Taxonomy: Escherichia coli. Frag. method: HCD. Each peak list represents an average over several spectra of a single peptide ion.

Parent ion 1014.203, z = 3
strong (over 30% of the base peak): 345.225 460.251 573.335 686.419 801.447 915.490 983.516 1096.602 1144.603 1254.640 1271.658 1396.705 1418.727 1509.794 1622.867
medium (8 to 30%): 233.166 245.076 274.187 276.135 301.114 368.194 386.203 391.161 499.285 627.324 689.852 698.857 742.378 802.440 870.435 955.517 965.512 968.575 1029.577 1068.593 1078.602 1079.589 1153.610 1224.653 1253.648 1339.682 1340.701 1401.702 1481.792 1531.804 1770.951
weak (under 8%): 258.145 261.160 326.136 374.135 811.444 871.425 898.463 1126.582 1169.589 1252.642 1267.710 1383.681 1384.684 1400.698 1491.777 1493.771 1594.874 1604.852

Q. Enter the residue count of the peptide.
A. 27 residues in total.

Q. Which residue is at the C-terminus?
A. Arginine [R].

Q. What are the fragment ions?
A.
m/z 233.17: internal-IF-CO
m/z 245.08: internal-DE
m/z 261.16: internal-IF
m/z 274.19: y2
m/z 276.14: internal-FQ
m/z 301.11: internal-GADG
m/z 326.14: b3-H2O
m/z 345.23: y3
m/z 391.16: internal-FQD
m/z 460.25: y4
m/z 573.34: y5
m/z 627.32: y11-H2O^2+
m/z 686.42: y6
m/z 689.85: b13-H2O^2+
m/z 698.86: b13^2+
m/z 742.38: b6
m/z 801.45: y7
m/z 802.44: y7 iso1
m/z 870.44: b7
m/z 871.43: b7 iso1
m/z 898.46: y8-NH3
m/z 915.49: y8
m/z 955.52: a8
m/z 965.51: b8-H2O
m/z 983.52: b8
m/z 1068.59: a9
m/z 1096.60: b9
m/z 1126.58: y10-NH3
m/z 1169.59: b21-NH3^2+
m/z 1224.65: b11
m/z 1253.65: y11-H2O
m/z 1254.64: y11-NH3
m/z 1271.66: y11
m/z 1339.68: b12
m/z 1340.70: b12 iso1
m/z 1396.71: b13
m/z 1401.70: y12-NH3
m/z 1418.73: y12
m/z 1481.79: a14
m/z 1491.78: b14-H2O
m/z 1509.79: b14
m/z 1531.80: y13
m/z 1594.87: a15
m/z 1604.85: b15-H2O
m/z 1622.87: b15

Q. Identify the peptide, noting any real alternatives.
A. EVDEIRQIIGADGLIFQDLNDLIDAVR (high, 99%)

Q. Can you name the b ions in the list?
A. b6, b7, b8, b9, b11, b12, b13, b14 and b15.

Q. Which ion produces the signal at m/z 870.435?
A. That peak, m/z 870.435, is b7: the first 7 residues (EVDEIRQ), charge 1+.

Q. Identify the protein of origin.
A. Amidophosphoribosyltransferase (purF, P0AG16), residues 422 to 448.

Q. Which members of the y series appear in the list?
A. y2, y3, y4, y5, y6, y7, y8, y11, y12 and y13.